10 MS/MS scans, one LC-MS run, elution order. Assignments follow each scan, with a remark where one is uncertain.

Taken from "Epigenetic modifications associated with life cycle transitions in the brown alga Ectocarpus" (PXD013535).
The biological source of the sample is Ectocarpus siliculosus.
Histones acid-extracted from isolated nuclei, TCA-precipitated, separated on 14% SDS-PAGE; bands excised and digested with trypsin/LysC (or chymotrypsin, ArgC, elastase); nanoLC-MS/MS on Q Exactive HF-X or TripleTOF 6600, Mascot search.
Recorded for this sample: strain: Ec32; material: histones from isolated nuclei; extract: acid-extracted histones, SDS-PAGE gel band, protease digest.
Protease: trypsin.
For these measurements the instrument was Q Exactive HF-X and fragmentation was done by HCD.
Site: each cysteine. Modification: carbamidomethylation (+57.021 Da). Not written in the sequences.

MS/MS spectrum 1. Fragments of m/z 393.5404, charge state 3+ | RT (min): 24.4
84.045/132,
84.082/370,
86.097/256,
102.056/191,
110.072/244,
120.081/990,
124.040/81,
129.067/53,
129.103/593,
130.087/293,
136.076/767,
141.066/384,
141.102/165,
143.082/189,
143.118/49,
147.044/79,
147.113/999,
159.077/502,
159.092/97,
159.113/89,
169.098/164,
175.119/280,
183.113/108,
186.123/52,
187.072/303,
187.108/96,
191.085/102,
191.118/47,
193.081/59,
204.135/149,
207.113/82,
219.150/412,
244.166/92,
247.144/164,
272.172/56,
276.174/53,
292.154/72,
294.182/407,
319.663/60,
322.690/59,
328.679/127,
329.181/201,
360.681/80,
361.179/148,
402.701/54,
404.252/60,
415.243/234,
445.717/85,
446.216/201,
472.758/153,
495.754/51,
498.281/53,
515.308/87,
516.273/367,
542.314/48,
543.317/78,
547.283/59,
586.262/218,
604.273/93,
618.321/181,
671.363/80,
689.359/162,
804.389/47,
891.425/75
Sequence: FSDWKPSRR
Estimated confidence: 90%
Other contenders: none
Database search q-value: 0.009
Ion assignments:
84.045/132 (n/a),
84.082/370 (immonium K-NH3),
86.097/256 (n/a),
102.056/191 (n/a),
110.072/244 (n/a),
120.081/990 (immonium F),
124.040/81 (n/a),
129.067/53 (n/a),
129.103/593 (n/a),
130.087/293 (n/a),
136.076/767 (n/a),
141.066/384 (n/a),
141.102/165 (n/a),
143.082/189 (n/a),
143.118/49 (n/a),
147.044/79 (n/a),
147.113/999 (n/a),
159.077/502 (n/a),
159.092/97 (immonium W),
159.113/89 (n/a),
169.098/164 (n/a),
175.119/280 (y1),
183.113/108 (n/a),
186.123/52 (n/a),
187.072/303 (n/a),
187.108/96 (n/a),
191.085/102 (n/a),
191.118/47 (n/a),
193.081/59 (n/a),
204.135/149 (n/a),
207.113/82 (a2),
219.150/412 (n/a),
244.166/92 (n/a),
247.144/164 (n/a),
272.172/56 (n/a),
276.174/53 (n/a),
292.154/72 (n/a),
294.182/407 (n/a),
319.663/60 (n/a),
322.690/59 (n/a),
328.679/127 (n/a),
329.181/201 (n/a),
360.681/80 (n/a),
361.179/148 (n/a),
402.701/54 (n/a),
404.252/60 (n/a),
415.243/234 (y6++),
445.717/85 (n/a),
446.216/201 (n/a),
472.758/153 (y7++),
495.754/51 (n/a),
498.281/53 (y4-NH3),
515.308/87 (y4),
516.273/367 (y8++),
542.314/48 (n/a),
543.317/78 (n/a),
547.283/59 (n/a),
586.262/218 (n/a),
604.273/93 (n/a),
618.321/181 (n/a),
671.363/80 (n/a),
689.359/162 (n/a),
804.389/47 (n/a),
891.425/75 (n/a)

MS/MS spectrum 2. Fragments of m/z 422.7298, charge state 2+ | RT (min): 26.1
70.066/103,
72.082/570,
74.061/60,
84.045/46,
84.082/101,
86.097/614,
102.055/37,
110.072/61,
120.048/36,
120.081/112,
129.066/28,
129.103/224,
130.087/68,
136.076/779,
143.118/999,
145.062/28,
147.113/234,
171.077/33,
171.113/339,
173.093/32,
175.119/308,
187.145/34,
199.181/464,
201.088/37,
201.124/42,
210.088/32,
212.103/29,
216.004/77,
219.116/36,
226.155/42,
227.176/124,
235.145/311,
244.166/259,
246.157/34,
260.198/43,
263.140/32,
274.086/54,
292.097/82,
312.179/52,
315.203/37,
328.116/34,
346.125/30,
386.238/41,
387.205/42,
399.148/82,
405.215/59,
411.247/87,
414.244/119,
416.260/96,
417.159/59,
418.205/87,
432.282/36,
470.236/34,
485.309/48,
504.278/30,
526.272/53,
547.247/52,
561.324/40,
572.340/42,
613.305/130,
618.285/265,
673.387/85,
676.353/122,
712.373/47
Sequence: LIAEAGDR
Estimated confidence: 60%
Other contenders: none
Ion assignments:
70.066/103 (n/a),
72.082/570 (n/a),
74.061/60 (n/a),
84.045/46 (immonium E-H2O),
84.082/101 (n/a),
86.097/614 (immonium L/I),
102.055/37 (immonium E),
110.072/61 (n/a),
120.048/36 (n/a),
120.081/112 (n/a),
129.066/28 (n/a),
129.103/224 (n/a),
130.087/68 (n/a),
136.076/779 (n/a),
143.118/999 (n/a),
145.062/28 (n/a),
147.113/234 (n/a),
171.077/33 (n/a),
171.113/339 (n/a),
173.093/32 (n/a),
175.119/308 (y1),
187.145/34 (n/a),
199.181/464 (a2),
201.088/37 (n/a),
201.124/42 (n/a),
210.088/32 (n/a),
212.103/29 (n/a),
216.004/77 (n/a),
219.116/36 (n/a),
226.155/42 (n/a),
227.176/124 (b2),
235.145/311 (n/a),
244.166/259 (n/a),
246.157/34 (n/a),
260.198/43 (n/a),
263.140/32 (n/a),
274.086/54 (n/a),
292.097/82 (n/a),
312.179/52 (n/a),
315.203/37 (n/a),
328.116/34 (n/a),
346.125/30 (n/a),
386.238/41 (n/a),
387.205/42 (n/a),
399.148/82 (n/a),
405.215/59 (n/a),
411.247/87 (n/a),
414.244/119 (n/a),
416.260/96 (n/a),
417.159/59 (n/a),
418.205/87 (y4),
432.282/36 (n/a),
470.236/34 (n/a),
485.309/48 (n/a),
504.278/30 (n/a),
526.272/53 (n/a),
547.247/52 (y5),
561.324/40 (n/a),
572.340/42 (n/a),
613.305/130 (n/a),
618.285/265 (y6),
673.387/85 (n/a),
676.353/122 (n/a),
712.373/47 (n/a)
Looks chimeric with: AVTSVAAPK [z=2] - 147.113 (y1), 171.113 (b2), 244.166 (y2), 315.203 (y3), 386.238 (y4), 485.309 (y5), 572.340 (y6), 673.387 (y7)

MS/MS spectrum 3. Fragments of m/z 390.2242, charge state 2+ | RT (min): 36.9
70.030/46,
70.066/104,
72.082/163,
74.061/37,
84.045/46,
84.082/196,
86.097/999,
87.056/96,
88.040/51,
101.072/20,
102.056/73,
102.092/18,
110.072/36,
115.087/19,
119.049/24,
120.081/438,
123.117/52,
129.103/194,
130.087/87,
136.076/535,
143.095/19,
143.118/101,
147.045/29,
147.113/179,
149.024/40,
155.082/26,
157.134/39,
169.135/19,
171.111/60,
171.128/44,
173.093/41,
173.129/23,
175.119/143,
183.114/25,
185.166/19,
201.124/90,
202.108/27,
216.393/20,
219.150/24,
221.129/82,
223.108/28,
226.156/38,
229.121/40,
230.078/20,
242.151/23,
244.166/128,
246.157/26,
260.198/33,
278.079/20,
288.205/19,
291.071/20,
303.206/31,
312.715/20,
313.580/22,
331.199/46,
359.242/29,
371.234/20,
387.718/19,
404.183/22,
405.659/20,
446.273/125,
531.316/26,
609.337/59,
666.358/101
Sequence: not identified

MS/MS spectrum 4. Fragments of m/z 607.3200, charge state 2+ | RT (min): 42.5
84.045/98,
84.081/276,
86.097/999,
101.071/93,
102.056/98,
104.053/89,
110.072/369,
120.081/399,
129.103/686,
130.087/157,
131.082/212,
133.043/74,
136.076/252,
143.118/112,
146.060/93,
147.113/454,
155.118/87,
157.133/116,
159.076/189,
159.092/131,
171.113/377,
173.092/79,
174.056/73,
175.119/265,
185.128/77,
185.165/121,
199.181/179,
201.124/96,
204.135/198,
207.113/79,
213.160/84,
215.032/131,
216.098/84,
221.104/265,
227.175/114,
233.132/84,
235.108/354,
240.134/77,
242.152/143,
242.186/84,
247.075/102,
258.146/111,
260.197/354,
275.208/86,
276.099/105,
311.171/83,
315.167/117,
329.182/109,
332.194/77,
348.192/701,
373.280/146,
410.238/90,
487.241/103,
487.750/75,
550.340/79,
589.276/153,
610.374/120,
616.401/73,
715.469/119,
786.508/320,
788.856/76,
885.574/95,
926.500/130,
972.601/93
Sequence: unassigned

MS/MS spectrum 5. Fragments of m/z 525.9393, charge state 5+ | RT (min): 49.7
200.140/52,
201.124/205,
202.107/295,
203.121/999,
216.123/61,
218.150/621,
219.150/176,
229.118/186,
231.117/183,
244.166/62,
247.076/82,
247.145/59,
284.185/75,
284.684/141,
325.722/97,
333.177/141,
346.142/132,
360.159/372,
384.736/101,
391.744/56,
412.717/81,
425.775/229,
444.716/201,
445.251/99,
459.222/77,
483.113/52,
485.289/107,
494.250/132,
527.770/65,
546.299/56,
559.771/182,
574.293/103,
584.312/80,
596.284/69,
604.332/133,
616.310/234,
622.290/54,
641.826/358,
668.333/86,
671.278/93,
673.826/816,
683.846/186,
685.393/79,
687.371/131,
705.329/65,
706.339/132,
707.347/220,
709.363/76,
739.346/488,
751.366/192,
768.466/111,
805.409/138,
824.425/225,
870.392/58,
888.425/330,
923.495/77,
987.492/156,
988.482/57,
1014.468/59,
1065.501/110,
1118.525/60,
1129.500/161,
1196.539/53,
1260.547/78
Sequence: unidentified
Part of the spectrum fits: VMDLMVHM[Oxidation]ATVDAK [z=3] - 218.150 (y2), 231.117 (b2), 333.177 (y3), 346.142 (b3), 604.332 (y6), 751.366 (y7), 888.425 (y8), 987.492 (y9)

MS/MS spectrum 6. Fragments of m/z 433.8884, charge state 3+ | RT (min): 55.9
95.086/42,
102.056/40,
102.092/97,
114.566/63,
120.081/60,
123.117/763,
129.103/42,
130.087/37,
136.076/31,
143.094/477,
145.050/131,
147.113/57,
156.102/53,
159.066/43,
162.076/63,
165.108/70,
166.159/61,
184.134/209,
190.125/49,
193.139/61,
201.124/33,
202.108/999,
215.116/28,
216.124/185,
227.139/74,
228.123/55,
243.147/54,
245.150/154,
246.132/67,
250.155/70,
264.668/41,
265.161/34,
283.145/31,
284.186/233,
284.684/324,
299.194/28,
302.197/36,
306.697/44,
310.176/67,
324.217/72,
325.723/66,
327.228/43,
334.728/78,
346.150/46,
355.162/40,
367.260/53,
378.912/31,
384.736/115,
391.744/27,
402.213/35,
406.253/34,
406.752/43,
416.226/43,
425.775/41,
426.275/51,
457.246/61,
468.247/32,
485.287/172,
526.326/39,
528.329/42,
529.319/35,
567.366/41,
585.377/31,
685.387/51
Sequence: EKDLEDIFYK
Estimated confidence: 40%
Other contenders: none
Ion assignments:
95.086/42 (n/a),
102.056/40 (a1),
102.092/97 (n/a),
114.566/63 (n/a),
120.081/60 (immonium F),
123.117/763 (n/a),
129.103/42 (y1-H2O),
130.087/37 (y1-NH3),
136.076/31 (immonium Y),
143.094/477 (n/a),
145.050/131 (n/a),
147.113/57 (y1),
156.102/53 (n/a),
159.066/43 (n/a),
162.076/63 (n/a),
165.108/70 (n/a),
166.159/61 (n/a),
184.134/209 (n/a),
190.125/49 (n/a),
193.139/61 (n/a),
201.124/33 (n/a),
202.108/999 (n/a),
215.116/28 (n/a),
216.124/185 (n/a),
227.139/74 (n/a),
228.123/55 (n/a),
243.147/54 (n/a),
245.150/154 (n/a),
246.132/67 (n/a),
250.155/70 (n/a),
264.668/41 (n/a),
265.161/34 (n/a),
283.145/31 (n/a),
284.186/233 (n/a),
284.684/324 (n/a),
299.194/28 (n/a),
302.197/36 (n/a),
306.697/44 (n/a),
310.176/67 (y2),
324.217/72 (n/a),
325.723/66 (n/a),
327.228/43 (n/a),
334.728/78 (n/a),
346.150/46 (n/a),
355.162/40 (b3-H2O),
367.260/53 (n/a),
378.912/31 (n/a),
384.736/115 (n/a),
391.744/27 (n/a),
402.213/35 (n/a),
406.253/34 (n/a),
406.752/43 (n/a),
416.226/43 (n/a),
425.775/41 (n/a),
426.275/51 (n/a),
457.246/61 (y3),
468.247/32 (b4-H2O),
485.287/172 (n/a),
526.326/39 (n/a),
528.329/42 (n/a),
529.319/35 (n/a),
567.366/41 (n/a),
585.377/31 (n/a),
685.387/51 (n/a)

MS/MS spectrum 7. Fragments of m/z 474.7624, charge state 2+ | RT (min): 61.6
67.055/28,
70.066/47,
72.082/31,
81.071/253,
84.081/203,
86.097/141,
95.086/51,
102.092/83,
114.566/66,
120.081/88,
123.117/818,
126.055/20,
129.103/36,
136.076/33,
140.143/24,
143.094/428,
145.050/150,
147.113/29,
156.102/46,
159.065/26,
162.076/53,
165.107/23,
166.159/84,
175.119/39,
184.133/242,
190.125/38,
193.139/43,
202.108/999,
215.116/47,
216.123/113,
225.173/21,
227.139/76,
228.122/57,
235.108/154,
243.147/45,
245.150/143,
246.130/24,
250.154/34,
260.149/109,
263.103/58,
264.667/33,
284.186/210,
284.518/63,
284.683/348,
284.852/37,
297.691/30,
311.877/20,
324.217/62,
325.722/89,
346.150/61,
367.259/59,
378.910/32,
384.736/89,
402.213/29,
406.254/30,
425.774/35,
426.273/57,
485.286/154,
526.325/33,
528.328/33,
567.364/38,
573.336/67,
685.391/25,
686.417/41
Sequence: not identified

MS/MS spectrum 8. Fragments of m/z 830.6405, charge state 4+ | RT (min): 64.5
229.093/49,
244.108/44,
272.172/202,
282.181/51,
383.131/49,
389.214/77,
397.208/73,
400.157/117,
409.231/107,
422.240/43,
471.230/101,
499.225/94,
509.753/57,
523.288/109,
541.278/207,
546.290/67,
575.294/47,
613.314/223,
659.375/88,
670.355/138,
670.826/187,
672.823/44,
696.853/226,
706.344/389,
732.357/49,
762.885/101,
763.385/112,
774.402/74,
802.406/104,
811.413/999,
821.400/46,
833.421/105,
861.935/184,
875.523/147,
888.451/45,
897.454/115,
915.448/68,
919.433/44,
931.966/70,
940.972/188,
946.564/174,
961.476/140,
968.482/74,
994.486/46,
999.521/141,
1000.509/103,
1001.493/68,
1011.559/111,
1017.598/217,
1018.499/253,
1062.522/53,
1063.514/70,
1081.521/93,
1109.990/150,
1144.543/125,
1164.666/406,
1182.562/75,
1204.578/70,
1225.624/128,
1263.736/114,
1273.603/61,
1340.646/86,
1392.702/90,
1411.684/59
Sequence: no peptide assigned

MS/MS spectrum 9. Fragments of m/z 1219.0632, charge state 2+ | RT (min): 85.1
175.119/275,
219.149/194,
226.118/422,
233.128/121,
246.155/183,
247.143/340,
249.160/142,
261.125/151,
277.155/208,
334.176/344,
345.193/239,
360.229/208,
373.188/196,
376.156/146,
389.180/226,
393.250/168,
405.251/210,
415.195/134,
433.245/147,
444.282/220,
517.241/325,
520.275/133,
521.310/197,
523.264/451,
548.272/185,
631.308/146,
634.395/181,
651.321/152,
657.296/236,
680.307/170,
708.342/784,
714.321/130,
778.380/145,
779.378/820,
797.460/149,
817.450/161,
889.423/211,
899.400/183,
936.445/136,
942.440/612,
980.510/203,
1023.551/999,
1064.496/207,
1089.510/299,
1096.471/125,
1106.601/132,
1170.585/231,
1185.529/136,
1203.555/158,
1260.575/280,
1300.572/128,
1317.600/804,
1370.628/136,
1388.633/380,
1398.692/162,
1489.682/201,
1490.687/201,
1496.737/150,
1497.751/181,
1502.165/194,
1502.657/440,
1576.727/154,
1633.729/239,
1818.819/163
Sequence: no confident match

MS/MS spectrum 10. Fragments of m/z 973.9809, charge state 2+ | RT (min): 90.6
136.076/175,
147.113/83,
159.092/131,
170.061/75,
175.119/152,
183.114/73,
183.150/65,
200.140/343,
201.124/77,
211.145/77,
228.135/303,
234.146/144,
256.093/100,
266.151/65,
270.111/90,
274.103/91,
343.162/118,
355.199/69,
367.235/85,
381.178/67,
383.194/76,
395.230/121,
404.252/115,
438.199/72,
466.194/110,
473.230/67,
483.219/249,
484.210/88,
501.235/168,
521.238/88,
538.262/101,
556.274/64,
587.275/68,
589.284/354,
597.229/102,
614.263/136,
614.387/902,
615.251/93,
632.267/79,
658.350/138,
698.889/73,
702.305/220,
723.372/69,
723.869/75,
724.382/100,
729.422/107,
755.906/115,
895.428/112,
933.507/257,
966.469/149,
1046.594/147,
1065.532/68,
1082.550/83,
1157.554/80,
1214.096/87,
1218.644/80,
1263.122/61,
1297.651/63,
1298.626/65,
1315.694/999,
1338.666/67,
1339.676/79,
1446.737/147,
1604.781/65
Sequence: none found